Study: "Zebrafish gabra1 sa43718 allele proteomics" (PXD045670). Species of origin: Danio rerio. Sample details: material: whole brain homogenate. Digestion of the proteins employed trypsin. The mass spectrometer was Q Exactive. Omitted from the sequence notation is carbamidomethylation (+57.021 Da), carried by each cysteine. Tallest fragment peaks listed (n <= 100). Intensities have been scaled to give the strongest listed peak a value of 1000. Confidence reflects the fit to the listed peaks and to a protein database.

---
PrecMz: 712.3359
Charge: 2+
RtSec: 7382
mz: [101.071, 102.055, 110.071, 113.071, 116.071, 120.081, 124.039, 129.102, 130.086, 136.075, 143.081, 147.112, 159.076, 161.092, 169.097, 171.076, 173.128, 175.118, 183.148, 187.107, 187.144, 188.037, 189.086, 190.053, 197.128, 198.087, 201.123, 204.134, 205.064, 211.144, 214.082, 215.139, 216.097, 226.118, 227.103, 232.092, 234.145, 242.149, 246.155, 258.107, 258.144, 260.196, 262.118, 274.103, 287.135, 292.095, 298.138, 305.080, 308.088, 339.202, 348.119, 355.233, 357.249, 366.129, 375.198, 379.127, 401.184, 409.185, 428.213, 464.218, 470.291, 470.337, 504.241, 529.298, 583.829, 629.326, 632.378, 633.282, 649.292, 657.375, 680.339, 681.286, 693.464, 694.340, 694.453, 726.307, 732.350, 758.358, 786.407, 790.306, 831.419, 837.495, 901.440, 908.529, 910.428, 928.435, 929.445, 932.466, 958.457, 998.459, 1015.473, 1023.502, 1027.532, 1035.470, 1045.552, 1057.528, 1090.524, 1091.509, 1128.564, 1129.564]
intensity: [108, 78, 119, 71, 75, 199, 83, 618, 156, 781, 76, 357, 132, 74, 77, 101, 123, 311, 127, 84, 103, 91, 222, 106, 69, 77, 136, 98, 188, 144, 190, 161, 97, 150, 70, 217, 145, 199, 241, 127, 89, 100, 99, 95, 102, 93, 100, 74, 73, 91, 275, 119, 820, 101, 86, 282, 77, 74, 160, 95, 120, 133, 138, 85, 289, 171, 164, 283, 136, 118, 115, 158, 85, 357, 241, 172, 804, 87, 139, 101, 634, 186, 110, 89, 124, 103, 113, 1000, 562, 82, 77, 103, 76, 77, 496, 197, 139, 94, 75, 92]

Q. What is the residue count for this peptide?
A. Residue count: 13.

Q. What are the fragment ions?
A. immonium E = 102.06 | y1 = 175.12 | b3-H2O = 214.08 | b3 = 232.09 | y2 = 246.16 | SGM[Oxidation] internal = 292.10 | y3 = 375.20 | b4 = 379.13 | b5-CH4SO = 428.21 | y4 = 504.24 | y5 = 633.28 | p-CH4SO++ = 680.34 | y6 = 732.35 | y7 = 831.42 | y8 = 932.47 | y9-H2O = 1027.53 | y9 = 1045.55

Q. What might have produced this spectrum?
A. SSGM[Oxidation]LTVVEEEAR
Conf.: fairly high, 90%
Other possibilities: n/a

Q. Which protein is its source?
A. Titin isoform X1 (ttn.2, A0AC58GHF7), residues 11091 to 11103; the same sequence is also encoded elsewhere (other genes: 1).

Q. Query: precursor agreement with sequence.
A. Calculated m/z: 712.3403; error: -6.2 ppm.

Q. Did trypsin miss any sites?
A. Missed sites: 0.